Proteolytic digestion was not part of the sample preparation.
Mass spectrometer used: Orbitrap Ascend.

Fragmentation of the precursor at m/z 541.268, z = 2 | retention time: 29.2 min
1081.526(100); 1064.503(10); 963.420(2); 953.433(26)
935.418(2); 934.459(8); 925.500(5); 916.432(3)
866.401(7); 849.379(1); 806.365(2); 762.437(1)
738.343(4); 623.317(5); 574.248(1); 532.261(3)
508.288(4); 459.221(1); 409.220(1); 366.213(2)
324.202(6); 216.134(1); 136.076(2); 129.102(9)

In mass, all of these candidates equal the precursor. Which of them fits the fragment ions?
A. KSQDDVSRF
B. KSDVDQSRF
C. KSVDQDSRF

Final answer: A, KSQDDVSRF. In terms of matched b and y ions, the counts are 9 for A, 5 for B and 5 for C.

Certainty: 99%
Annotation: b2 at 216.134, y3 at 409.220, b4 at 459.221, y4 at 508.288, p-H2O^2 at 532.261, b5 at 574.248, y5 at 623.317, y6 at 738.343, y7-NH3 at 849.379, y7 at 866.401, y8-H2O at 935.418, y8 at 953.433, p at 1081.526